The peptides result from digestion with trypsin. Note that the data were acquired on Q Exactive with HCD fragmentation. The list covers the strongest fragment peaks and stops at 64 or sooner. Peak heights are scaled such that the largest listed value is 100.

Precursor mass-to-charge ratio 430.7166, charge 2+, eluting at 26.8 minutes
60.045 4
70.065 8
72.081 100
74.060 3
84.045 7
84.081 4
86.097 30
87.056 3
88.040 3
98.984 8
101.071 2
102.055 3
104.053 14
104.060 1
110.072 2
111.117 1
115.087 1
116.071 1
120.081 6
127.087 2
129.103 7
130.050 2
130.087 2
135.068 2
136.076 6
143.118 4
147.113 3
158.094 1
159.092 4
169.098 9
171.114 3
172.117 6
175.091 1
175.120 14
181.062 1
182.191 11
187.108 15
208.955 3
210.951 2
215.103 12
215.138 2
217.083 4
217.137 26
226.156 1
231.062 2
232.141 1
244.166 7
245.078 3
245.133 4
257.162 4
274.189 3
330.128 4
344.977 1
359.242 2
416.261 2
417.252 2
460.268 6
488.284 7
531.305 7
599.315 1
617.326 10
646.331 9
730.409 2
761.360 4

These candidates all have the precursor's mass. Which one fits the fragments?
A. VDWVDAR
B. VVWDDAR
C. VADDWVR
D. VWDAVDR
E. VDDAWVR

E, VDDAWVR. Matching b and y ions: 4 for A, 2 for B, 5 for C, 2 for D and 8 for E.

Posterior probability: 99%
Peak labels: 72.081 -> immonium V, 187.108 -> a2, 175.120 -> y1, 215.103 -> b2, 646.331 -> y5, 531.305 -> y4, 460.268 -> y3, 159.092 -> immonium W, 761.360 -> y6, 257.162 -> y2-17, 330.128 -> b3, 274.189 -> y2, 88.040 -> immonium D, 231.062 -> internal DD, 158.094 -> y1-17